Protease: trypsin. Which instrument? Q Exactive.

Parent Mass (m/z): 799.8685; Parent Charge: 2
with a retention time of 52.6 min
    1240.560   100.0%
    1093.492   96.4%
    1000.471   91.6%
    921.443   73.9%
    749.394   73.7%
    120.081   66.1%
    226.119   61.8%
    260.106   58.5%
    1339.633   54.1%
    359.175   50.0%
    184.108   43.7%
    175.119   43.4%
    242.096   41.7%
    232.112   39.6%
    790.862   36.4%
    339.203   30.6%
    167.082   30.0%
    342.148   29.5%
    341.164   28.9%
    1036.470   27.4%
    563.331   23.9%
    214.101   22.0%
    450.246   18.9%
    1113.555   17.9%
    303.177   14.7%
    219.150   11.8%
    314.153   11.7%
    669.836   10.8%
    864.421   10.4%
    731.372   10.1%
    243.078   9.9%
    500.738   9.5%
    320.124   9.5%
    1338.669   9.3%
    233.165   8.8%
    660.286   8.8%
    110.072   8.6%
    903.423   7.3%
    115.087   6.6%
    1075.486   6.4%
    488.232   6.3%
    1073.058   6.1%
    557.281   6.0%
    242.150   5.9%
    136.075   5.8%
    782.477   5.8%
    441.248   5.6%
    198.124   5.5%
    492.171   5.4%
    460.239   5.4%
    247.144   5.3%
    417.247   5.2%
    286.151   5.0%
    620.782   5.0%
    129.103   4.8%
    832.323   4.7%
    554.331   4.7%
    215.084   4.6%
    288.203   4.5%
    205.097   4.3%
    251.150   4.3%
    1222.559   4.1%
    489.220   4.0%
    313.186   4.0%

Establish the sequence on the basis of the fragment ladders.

The precursor ion (m/z 799.8685, charge 2+) has a neutral mass of 1597.722 Da.

The y-ion series, read from the C-terminus, with a start of 19.018 (water plus a proton):
y1 175.119: +156.101 = R
y2 303.177: +128.058 = Q
y3 450.246: +147.069 = F
y4 563.331: +113.085 = L/I
y 749.394: +186.063 = tentatively W, or A + D, or E + G, order unknown
y 864.421: +115.027 = D
y 921.443: +57.022 = G
y 1036.470: +115.027 = D
y 1093.492: +57.022 = G
y 1240.560: +147.068 = F
y 1339.633: +99.073 = V
The last y ion falls 259.10 short of MH+, which corresponds to tentatively C(+57.02) + V, or M + Q, order unknown

b series, read from the N-terminus, beginning at a proton (1.007):
b2 260.106: +259.099 = tentatively C(+57.02) + V, or M + Q, order unknown
b3 359.175: +99.069 = V

That gives {259.099}VFGDGD{186.063}LFQR; these steps do not settle the rest. Mass does not tell L from I, so L stands for either.

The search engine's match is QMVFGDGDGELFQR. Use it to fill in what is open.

The gap of 259.099 is QM, calculated 259.099.
The gap of 186.063 is GE, calculated 186.064.
Its calculated mass is 1597.719 Da, and the precursor gives 1597.722.

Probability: 0.99
Peak identities: 175.119 y1 +R | 303.177 y2 +Q | 450.246 y3 +F | 563.331 y4 +L | 749.394 y6 +GE | 864.421 y7 +D | 921.443 y8 +G | 1036.470 y9 +D | 1093.492 y10 +G | 1240.560 y11 +F | 620.782 y11 2+ | 1339.633 y12 +V | 260.106 b2 +QM | 359.175 b3 +V | 286.151 y2-NH3 | 1075.486 y10-H2O | 1222.559 y11-H2O | 242.096 b2-H2O | 243.078 b2-NH3 | 341.164 b3-H2O | 342.148 b3-NH3 | 488.232 b4-H2O | 489.220 b4-NH3 | 660.286 b6-H2O | 832.323 b8-H2O | 232.112 a2 | 790.862 precursor-H2O 2+ | 205.097 internal FG | 219.150 internal VF-CO | 247.144 internal VF | 320.124 internal FGD | 120.081 imm F